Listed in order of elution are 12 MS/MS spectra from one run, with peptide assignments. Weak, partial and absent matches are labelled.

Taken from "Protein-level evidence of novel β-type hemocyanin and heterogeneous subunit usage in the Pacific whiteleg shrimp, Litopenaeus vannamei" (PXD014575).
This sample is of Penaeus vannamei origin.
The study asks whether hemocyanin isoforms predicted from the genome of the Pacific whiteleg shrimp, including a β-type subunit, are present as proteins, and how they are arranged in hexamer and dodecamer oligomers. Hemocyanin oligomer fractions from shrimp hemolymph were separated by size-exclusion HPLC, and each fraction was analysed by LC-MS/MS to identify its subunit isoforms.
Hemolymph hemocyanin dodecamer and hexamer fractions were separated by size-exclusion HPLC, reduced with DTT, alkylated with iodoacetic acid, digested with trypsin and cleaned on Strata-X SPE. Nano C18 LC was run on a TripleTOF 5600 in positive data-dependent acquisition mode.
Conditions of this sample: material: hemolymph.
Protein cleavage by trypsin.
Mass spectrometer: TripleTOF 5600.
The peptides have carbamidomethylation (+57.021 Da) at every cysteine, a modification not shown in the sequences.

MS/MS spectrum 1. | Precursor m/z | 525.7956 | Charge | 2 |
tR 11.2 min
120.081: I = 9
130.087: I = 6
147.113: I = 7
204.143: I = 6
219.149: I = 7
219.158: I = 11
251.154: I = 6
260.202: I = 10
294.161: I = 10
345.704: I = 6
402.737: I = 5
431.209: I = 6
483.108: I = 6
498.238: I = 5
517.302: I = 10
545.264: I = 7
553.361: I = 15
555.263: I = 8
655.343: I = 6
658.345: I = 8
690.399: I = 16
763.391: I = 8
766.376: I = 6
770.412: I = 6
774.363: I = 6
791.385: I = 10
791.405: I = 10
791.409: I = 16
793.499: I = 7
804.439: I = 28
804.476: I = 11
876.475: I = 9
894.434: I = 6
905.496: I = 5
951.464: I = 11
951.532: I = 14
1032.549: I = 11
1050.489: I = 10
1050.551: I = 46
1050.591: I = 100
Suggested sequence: VFNHGVHIK
Certainty: very high
Runners-up: none
Modifications: none
Explained intensity: 25%
Precursor neutral mass: 1049.577 Da
Matched peaks: 804.439 [y7] | 690.399 [y6] | 791.385 [b7] | 120.081 [immonium F] | 555.263 [b5] | 763.391 [a7] | 219.149 [a2] | 147.113 [y1] | 774.363 [b7-NH3] | 431.209 [int. HGVH] | 130.087 [y1-NH3] | 345.704 [y6^2+] | 498.238 [b4]

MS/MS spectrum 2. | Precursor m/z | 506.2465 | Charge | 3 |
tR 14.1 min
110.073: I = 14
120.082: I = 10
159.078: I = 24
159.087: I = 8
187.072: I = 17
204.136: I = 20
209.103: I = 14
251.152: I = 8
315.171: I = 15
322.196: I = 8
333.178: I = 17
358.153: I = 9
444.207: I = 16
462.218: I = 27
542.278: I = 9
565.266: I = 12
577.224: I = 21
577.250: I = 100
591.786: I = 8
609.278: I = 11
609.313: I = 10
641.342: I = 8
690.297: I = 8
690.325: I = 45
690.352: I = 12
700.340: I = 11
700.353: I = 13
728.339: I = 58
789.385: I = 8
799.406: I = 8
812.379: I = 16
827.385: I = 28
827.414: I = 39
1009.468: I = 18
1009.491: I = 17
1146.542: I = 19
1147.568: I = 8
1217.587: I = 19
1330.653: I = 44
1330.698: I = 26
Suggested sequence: DAIAHGYVIDEEGK
Certainty: very high
Runners-up: none
Modifications: none
Explained intensity: 70%
Precursor neutral mass: 1515.718 Da
Matched peaks: 577.250 [y5] | 728.339 [b7] | 690.325 [y6] | 1330.653 [y12] | 827.414 [b8] | 462.218 [y4] | 159.078 [a2] | 204.136 [y2] | 1146.542 [y10] | 1217.587 [y11] | 1009.491 [y9] | 187.072 [b2] | 333.178 [y3] | 444.207 [y4-H2O] | 315.171 [y3-H2O] | 110.073 [immonium H] | 209.103 [int. AH] | 565.266 [b6] | 700.340 [a7] | 358.153 [int. HGY] | 789.385 [y7]

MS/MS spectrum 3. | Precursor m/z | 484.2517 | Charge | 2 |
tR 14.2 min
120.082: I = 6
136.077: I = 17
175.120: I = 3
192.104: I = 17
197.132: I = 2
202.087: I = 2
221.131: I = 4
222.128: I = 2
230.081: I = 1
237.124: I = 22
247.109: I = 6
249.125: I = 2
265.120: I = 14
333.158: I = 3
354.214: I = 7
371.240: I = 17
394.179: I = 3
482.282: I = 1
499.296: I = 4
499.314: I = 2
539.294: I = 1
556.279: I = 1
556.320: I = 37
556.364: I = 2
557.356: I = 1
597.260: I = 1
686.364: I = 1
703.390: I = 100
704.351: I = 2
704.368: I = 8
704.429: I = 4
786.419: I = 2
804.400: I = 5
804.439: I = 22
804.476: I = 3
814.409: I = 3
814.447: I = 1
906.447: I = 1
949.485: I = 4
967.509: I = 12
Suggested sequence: YTFGQPVR
Certainty: very high
Runners-up: none
Modifications: none
Explained intensity: 79%
Precursor neutral mass: 966.489 Da
Matched peaks: 703.390 [y6] | 556.320 [y5] | 804.439 [y7] | 237.124 [a2] | 136.077 [immonium Y] | 371.240 [y3] | 265.120 [b2] | 354.214 [y3-NH3] | 247.109 [b2-H2O] | 120.082 [immonium F] | 499.296 [y4] | 221.131 [int. TF-CO] | 175.120 [y1] | 333.158 [int. FGQ] | 394.179 [b3-H2O] | 786.419 [y7-H2O] | 249.125 [int. TF] | 482.282 [y4-NH3] | 686.364 [y6-NH3] | 539.294 [y5-NH3] | 597.260 [b5]

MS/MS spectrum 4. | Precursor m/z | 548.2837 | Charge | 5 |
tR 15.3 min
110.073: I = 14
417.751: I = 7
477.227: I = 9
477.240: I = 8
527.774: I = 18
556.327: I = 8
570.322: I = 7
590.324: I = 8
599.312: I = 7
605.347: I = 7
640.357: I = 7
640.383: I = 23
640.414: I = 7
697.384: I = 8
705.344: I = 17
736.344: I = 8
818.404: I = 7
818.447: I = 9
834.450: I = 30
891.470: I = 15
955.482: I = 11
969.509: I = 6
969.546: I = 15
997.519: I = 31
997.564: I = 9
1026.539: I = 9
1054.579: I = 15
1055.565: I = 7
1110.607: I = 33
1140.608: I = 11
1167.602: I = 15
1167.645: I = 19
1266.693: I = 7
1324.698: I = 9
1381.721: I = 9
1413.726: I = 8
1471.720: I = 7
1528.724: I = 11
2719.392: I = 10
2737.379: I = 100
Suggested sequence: IRDAIAHGYIVDKAGNHIDIM(+15.99)NER
Certainty: high
Runners-up: none
Modifications: oxidation on M21
Explained intensity: 46%
Precursor neutral mass: 2736.382 Da
Matched peaks: 2737.379 [prec] | 1110.607 [b10] | 997.519 [b9] | 834.450 [b8] | 640.383 [b6] | 110.073 [immonium H] | 1528.724 [y13] | 1324.698 [b12] | 605.347 [b11^2+]

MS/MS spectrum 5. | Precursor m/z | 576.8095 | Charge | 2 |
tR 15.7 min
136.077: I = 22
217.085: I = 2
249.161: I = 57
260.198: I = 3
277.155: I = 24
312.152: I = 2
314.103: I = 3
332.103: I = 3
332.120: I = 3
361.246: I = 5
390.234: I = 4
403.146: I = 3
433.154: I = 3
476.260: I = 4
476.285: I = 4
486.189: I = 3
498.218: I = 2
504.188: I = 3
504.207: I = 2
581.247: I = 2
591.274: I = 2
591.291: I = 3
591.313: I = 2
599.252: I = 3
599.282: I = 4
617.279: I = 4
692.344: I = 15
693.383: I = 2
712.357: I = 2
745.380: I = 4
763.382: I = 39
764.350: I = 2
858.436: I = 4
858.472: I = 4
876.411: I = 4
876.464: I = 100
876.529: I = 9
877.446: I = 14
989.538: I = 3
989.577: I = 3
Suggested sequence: YILATDDTIK
Certainty: very high
Runners-up: none
Modifications: none
Explained intensity: 77%
Precursor neutral mass: 1151.604 Da
Matched peaks: 876.464 [y8] | 249.161 [a2] | 763.382 [y7] | 277.155 [b2] | 136.077 [immonium Y] | 692.344 [y6] | 361.246 [y3] | 390.234 [b3] | 858.472 [y8-H2O] | 745.380 [y7-H2O] | 433.154 [int. TDDT] | 591.291 [y5] | 260.198 [y2] | 403.146 [int. ATDD] | 989.538 [y9]

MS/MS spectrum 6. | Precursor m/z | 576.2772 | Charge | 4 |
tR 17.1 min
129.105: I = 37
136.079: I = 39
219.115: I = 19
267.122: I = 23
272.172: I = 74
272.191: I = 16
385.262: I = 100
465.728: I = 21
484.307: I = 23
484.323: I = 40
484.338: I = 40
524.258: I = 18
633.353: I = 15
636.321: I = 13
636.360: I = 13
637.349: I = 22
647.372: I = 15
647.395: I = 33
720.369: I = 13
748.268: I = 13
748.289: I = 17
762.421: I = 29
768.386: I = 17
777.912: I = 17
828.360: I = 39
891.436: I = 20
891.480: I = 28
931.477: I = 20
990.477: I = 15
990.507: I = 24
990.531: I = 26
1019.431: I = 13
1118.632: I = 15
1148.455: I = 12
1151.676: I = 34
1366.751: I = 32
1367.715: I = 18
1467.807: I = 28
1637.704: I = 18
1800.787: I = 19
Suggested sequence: KQDCTDSTTFKVEDYVLPR
Certainty: very high
Runners-up: none
Modifications: only the fixed ones
Explained intensity: 56%
Precursor neutral mass: 2301.080 Da
Matched peaks: 385.262 [y3] | 272.172 [y2] | 484.323 [y4] | 136.079 [immonium Y] | 828.360 [b14^2+] | 647.395 [y5] | 1366.751 [y11] | 762.421 [y6] | 891.480 [y7] | 1467.807 [y12] | 990.531 [y8] | 1800.787 [b15-H2O] | 1637.704 [b14-H2O] | 777.912 [y13^2+] | 748.289 [b6] | 633.353 [y10^2+] | 1118.632 [y9] | 1019.431 [b9-H2O]

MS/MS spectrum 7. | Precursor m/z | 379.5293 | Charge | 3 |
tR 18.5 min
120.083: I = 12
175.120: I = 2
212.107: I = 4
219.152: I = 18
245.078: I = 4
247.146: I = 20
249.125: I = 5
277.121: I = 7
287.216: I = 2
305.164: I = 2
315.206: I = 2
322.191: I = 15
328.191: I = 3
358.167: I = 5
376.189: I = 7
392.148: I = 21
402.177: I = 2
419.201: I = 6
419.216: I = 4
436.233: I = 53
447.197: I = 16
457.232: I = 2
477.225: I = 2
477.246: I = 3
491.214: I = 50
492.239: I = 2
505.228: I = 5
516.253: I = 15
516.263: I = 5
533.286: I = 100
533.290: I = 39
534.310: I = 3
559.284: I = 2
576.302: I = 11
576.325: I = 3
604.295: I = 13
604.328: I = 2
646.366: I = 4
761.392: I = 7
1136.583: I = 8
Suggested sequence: VFEDLPNFR
Certainty: very high
Runners-up: none
Modifications: none
Explained intensity: 78%
Precursor neutral mass: 1135.566 Da
Matched peaks: 533.286 [y4] | 436.233 [y3] | 491.214 [b4] | 392.148 [int. FED] | 247.146 [b2] | 219.152 [a2] | 322.191 [y2] | 516.253 [y4-NH3] | 604.295 [b5] | 120.083 [immonium F] | 576.302 [a5] | 1136.583 [prec] | 376.189 [b3] | 761.392 [y6] | 277.121 [int. FE] | 419.201 [y3-NH3] | 249.125 [int. FE-CO] | 646.366 [y5] | 245.078 [int. ED] | 175.120 [y1] | 305.164 [y2-NH3]

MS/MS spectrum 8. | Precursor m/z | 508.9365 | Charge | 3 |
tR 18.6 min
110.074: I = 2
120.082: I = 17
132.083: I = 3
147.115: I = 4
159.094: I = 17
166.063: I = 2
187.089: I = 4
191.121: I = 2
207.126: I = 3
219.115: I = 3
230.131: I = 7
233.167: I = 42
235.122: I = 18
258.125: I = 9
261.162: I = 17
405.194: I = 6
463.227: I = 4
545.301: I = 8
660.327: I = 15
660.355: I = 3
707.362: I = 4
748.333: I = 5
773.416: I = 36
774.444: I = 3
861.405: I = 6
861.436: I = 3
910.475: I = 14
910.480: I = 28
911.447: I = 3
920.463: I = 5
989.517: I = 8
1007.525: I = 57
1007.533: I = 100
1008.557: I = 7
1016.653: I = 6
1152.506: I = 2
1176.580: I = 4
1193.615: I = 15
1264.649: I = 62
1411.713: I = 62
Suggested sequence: IFAWPHLDNNGIK
Certainty: very high
Runners-up: none
Modifications: none
Explained intensity: 65%
Precursor neutral mass: 1523.788 Da
Matched peaks: 1411.713 [y12] | 1264.649 [y11] | 1007.525 [y9] | 233.167 [a2] | 773.416 [y7] | 120.082 [immonium F] | 159.094 [immonium W] | 261.162 [b2] | 660.327 [y6] | 1193.615 [y10] | 910.475 [y8] | 258.125 [int. AW] | 989.517 [y9-H2O] | 545.301 [y5] | 230.131 [int. AW-CO] | 405.194 [int. FAW] | 1176.580 [y10-NH3] | 147.115 [y1] | 110.074 [immonium H]

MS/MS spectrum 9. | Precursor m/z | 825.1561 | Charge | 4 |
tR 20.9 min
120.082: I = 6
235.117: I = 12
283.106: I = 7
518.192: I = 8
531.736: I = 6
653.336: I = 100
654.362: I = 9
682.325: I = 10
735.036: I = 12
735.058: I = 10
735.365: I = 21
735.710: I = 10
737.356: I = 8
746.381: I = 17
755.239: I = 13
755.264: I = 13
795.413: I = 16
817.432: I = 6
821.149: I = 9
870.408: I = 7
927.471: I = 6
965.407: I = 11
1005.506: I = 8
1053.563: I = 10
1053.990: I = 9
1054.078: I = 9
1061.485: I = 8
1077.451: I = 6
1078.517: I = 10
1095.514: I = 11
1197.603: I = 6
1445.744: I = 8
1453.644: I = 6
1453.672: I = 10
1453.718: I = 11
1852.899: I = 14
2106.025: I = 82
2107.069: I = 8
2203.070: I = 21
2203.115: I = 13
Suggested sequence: QGDPHGKFDLPPGVLEHFETATRDPSFFR
Certainty: high
Runners-up: none
Modifications: none
Explained intensity: 58%
Precursor neutral mass: 3296.595 Da
Matched peaks: 653.336 [y5] | 2106.025 [y18] | 735.365 [y19^3+ 13C] | 1852.899 [y15] | 2203.115 [y19] | 735.036 [y19^3+] | 235.117 [int. PH] | 1095.514 [b10] | 965.407 [b9-NH3] | 518.192 [b5-NH3] | 1445.744 [b14] | 737.356 [y12^2+] | 283.106 [b3-H2O] | 870.408 [y14^2+] | 120.082 [immonium F] | 1197.603 [y10]

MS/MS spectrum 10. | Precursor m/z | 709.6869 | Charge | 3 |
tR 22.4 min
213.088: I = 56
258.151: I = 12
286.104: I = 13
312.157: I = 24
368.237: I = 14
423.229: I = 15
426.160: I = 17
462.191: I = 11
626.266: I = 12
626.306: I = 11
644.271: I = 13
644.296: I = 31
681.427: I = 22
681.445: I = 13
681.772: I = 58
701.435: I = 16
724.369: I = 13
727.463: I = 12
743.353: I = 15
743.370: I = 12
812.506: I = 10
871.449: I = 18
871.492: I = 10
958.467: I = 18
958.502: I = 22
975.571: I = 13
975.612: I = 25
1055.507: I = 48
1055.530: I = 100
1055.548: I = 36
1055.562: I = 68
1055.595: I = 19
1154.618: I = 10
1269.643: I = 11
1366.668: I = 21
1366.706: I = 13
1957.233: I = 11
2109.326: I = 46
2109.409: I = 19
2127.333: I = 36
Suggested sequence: SSESAVTVPDVPSFSTLFEK
Certainty: high
Runners-up: none
Modifications: none
Explained intensity: 26%
Precursor neutral mass: 2126.039 Da
Matched peaks: 1055.548 [y9] | 644.296 [b7-H2O] | 312.157 [int. VPD] | 958.502 [y8] | 871.449 [y7] | 423.229 [y3] | 743.353 [b8-H2O] | 724.369 [y13-H2O^2+] | 286.104 [b3-H2O] | 1366.706 [y12] | 258.151 [y2-H2O] | 462.191 [b5] | 1269.643 [y11] | 1154.618 [y10]

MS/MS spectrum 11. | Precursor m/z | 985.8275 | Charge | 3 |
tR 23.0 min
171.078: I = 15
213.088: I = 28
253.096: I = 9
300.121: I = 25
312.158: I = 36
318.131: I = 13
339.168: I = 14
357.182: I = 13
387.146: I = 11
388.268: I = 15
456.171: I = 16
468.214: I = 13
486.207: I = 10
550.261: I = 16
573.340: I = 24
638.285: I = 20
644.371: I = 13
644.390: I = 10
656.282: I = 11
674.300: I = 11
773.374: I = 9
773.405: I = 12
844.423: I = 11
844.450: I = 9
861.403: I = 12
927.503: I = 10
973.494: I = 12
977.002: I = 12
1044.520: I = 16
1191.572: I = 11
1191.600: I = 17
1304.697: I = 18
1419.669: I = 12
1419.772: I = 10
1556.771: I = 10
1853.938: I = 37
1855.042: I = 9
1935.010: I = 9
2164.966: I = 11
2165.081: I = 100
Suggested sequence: STESSVTVPDVPSIHDLFAEAEAGGAGLAK
Certainty: high
Runners-up: none
Modifications: none
Explained intensity: 68%
Precursor neutral mass: 2954.461 Da
Matched peaks: 2165.081 [y22] | 1853.938 [y19] | 312.158 [int. VPD] | 213.088 [int. PD] | 300.121 [b3-H2O] | 573.340 [y7] | 1304.697 [y14] | 1191.600 [y13] | 1044.520 [y12] | 550.261 [int. PSIHD] | 171.078 [b2-H2O] | 644.371 [y8] | 318.131 [b3] | 977.002 [y20^2+] | 973.494 [y11] | 773.405 [y9] | 387.146 [b4-H2O] | 674.300 [b7-H2O] | 1556.771 [y16] | 773.374 [b8-H2O] | 844.450 [y10] | 1935.010 [y20-H2O]

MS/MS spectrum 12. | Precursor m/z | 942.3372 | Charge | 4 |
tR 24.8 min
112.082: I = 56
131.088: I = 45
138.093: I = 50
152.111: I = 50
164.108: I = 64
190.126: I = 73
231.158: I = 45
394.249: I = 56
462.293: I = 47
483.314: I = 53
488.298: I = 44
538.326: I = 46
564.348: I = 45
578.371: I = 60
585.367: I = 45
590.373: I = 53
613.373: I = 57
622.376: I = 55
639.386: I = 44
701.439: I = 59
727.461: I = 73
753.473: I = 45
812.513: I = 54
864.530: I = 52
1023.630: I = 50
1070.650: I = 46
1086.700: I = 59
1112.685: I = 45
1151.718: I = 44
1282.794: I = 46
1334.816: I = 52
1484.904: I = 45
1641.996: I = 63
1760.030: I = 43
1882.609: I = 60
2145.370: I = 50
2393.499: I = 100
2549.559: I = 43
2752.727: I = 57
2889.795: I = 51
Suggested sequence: TLLLSLIPVSFLSPRLLALSLSLSLLSRLTLLFR
Certainty: low
Runners-up: none
Precursor neutral mass: 3765.320 Da
Matched peaks: 1282.794 [y23-H2O^2+]